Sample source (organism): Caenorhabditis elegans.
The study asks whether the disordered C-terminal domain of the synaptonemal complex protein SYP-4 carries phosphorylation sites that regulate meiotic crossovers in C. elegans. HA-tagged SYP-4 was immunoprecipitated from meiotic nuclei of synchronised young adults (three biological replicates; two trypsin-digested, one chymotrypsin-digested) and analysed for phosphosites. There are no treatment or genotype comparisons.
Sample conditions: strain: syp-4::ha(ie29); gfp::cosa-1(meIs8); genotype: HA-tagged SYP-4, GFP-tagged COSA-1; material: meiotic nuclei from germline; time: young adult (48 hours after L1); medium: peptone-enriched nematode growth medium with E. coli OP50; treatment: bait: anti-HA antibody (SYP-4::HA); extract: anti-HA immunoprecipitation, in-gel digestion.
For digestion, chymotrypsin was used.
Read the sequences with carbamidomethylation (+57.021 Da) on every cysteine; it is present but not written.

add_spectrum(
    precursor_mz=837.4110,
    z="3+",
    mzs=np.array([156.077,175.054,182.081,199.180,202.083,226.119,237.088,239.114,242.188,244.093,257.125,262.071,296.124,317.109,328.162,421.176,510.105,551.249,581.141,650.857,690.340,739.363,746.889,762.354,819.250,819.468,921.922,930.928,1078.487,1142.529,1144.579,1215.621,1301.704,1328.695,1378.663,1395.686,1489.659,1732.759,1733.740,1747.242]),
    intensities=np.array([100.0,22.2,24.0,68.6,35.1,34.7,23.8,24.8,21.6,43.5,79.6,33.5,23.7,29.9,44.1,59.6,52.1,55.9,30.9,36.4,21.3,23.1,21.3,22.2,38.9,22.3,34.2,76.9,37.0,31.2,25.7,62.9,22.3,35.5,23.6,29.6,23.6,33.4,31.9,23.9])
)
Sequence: LLKNEECEVENDRISEKKNY
Confidence: 90%
Molecular formula: C105H172N30O39S
Calculated monoisotopic mass: 2509.2119 Da
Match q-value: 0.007
Neutral mass: 2509.211 Da
Order taken from the database: N4-V9, E10-K18
Peaks accounted for: 182.081 [y1]; 199.180 [a2]; 296.124 [y2]; 739.363 [y12-NH3++]; 1078.487 [y17++]; 1142.529 [y18++]; 1378.663 [y11-NH3]; 1395.686 [y11]